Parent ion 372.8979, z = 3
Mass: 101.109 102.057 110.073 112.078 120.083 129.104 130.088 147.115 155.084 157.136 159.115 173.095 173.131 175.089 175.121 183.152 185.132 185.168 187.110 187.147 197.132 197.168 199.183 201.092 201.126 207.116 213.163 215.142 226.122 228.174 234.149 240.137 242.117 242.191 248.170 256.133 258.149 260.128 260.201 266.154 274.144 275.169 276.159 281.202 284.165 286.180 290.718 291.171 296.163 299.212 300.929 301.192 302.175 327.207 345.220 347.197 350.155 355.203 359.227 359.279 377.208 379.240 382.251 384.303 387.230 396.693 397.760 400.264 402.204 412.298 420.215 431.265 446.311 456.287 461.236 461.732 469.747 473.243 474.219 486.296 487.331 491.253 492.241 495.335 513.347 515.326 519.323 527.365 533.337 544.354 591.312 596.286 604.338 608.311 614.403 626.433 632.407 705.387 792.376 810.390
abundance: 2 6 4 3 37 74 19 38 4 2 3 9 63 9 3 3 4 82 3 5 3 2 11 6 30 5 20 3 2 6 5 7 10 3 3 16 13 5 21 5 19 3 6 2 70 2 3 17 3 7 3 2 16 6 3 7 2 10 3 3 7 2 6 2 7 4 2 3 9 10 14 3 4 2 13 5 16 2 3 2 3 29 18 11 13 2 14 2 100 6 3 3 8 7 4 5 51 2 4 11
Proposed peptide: KAVITLAEGSK (98%)
Calculated mass: 1115.6550 Da | Mass error: +15.1 ppm | Share of listed intensity explained: 26% | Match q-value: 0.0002 | Species: Brochothrix thermosphacta | Neutral mass: 1115.672 Da | Order taken from the database: K1-V3
Ion assignments:
a1	101.109
immonium E	102.057
y1-H2O	129.104
y1-NH3	130.088
y1	147.115
y2	234.149
b5-H2O++	248.170
y3-NH3	274.144
b3-H2O	281.202
y3	291.171
b3	299.212
a4	384.303
y4-H2O	402.204
b4	412.298
y4	420.215
y5-H2O	473.243
y5	491.253
b5-H2O	495.335
b5	513.347
y6	604.338
b6	626.433
y7	705.387
Further peaks fit a co-eluting peptide: IVSSVIK, 2+, precursor 373.25. Ions: b2 213.163, y2 260.201, b4 387.230, b5 486.296, y5 533.337, y6 632.407

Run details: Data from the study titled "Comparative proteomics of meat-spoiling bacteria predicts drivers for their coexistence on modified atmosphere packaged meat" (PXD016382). Proteolytic enzyme: trypsin. Fragmentation: HCD; instrument: Q Exactive HF-X.